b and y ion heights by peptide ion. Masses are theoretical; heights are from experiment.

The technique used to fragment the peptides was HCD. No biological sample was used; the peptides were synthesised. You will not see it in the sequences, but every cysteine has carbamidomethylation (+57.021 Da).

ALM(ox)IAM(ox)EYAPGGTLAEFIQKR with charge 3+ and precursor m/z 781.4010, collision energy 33
175.12	16	y1
185.13	24	b2
303.21	7	y2
332.16	82	b3
346.22	3	y5(2+)
410.74	1	y6(2+)
431.27	12	y3
445.25	11	b4
446.26	8	y7(2+)
502.80	4	y8(2+)
516.29	9	b5
544.36	10	y4
553.32	2	y9(2+)
581.83	4	y10(2+)
610.34	5	y11(2+)
658.87	100	y12(2+)
663.32	4	b6
691.42	23	y5
694.39	25	y13(2+)
775.92	9	y14(2+)
792.36	6	b7
820.47	25	y6
840.44	8	y15(2+)
891.50	36	y7
913.96	9	y16(2+)
949.48	16	y17(2+)
955.43	2	b8
1004.59	13	y8
1006.02	4	y18(2+)
1026.46	4	b9
1079.54	2	y19(2+)
1105.64	6	y9
1162.66	7	y10
1219.68	13	y11
1316.73	92	y12
1387.77	15	y13
1550.83	4	y14
1679.88	2	y15

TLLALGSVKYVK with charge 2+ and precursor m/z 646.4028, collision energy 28
147.11	15	y1
215.14	80	b2
246.18	5	y2
328.22	44	b3
399.26	48	b4
409.24	10	y3
447.28	10	y8(2+)
482.79	17	y9(2+)
512.34	8	b5
537.34	7	y4
539.34	81	y10(2+)
595.88	9	y11(2+)
636.41	6	y5
723.44	13	y6
755.47	3	b8
780.46	100	y7
893.55	61	y8
964.58	83	y9
1046.62	9	b10
1077.67	57	y10
1145.69	16	b11

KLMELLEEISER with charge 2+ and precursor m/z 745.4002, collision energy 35
175.12	37	y1
242.19	23	b2
304.16	5	y2
373.23	15	b3
391.19	17	y3
502.27	9	b4
504.28	28	y4
615.35	12	b5
633.32	34	y5
728.44	9	b6
762.36	62	y6
857.48	3	b7
875.45	83	y7
986.52	5	b8
988.53	62	y8
1117.57	57	y9
1248.61	100	y10
1361.70	40	y11

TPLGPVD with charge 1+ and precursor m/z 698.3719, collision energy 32
199.11	20	b2
233.11	5	y2
312.19	22	b3
330.17	93	y3
369.21	44	b4
387.19	100	y4
466.27	7	b5
500.27	22	y5
565.33	49	b6
597.32	45	y6

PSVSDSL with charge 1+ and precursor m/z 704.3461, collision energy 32
185.09	100	b2
219.13	31	y2
284.16	53	b3
334.16	9	y3
371.19	35	b4
421.19	13	y4
486.22	80	b5
520.26	10	y5
573.25	15	b6
607.29	6	y6

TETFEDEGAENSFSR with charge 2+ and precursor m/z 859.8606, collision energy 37
175.12	22	y1
231.10	100	b2
262.15	15	y2
332.15	33	b3
409.22	12	y3
434.20	1	y8(2+)
496.25	19	y4
608.26	2	b5
610.29	40	y5
739.34	26	y6
810.37	21	y7
867.40	91	y8
996.44	63	y9
1111.47	64	y10
1240.51	48	y11
1387.58	23	y12
1488.62	14	y13

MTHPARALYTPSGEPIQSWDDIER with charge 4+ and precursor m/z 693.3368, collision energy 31
175.12	27	y1
233.10	2	b2
304.16	6	y2
370.15	28	b3
417.19	3	y6(2+)
417.25	18	y3
460.71	3	y7(2+)
521.27	3	b9(2+)
532.27	28	y4
537.26	6	b15(3+)
571.79	25	b10(2+)
581.28	5	y9(2+)
620.32	7	b11(2+)
629.81	9	y10(2+)
647.30	43	y5
663.83	11	b12(2+)
692.35	23	b13(2+)
694.35	64	b6
756.87	100	b14(2+)
765.38	4	b7
805.39	13	b15(2+)
833.38	31	y6
861.94	8	b16(2+)
878.47	18	b8
880.43	4	y23(3+)
920.41	67	y7
925.96	3	b17(2+)
969.48	3	b18(2+)
1041.53	13	b9
1048.47	34	y8
1142.58	23	b10
1161.55	5	y9
1258.61	4	y10
1512.73	6	b14